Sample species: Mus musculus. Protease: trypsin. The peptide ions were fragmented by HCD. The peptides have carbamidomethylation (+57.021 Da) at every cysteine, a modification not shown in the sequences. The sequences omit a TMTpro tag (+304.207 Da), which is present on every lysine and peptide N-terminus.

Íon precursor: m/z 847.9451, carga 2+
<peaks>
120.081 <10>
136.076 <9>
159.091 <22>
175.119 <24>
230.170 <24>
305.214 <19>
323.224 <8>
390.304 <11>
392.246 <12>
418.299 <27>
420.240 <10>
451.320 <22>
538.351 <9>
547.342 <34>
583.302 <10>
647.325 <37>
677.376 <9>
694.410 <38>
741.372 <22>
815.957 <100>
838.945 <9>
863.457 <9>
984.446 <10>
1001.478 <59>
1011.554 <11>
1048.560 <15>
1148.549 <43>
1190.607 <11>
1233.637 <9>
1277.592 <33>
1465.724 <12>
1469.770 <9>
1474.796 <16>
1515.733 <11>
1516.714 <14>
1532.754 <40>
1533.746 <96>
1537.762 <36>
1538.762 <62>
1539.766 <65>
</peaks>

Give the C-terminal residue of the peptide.
Arginine, symbol R.

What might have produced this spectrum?
LEFPGAEGQWTR, 99%

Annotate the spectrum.
120.081 (F immonium); 159.091 (W immonium); 175.119 (y(1)); 305.214 (tag ion); 390.304 (a(1)); 418.299 (b(1)); 547.342 (b(2)); 647.325 (y(5)); 694.410 (b(3)); 838.945 (precursor-H2O 2+); 984.446 (y(9)-NH3); 1001.478 (y(9)); 1048.560 (b(7)); 1148.549 (y(10)); 1233.637 (b(9)); 1277.592 (y(11))

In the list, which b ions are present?
b1, b2, b3, b7 and b9.

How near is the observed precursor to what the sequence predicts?
Referenced to the computed m/z of 847.9447, the error is +0.5 ppm.

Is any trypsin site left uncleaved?
Missed sites: 0.

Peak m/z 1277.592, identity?
m/z 1277.592 is y(11): the last 11 residues (EFPGAEGQWTR), charge 1+.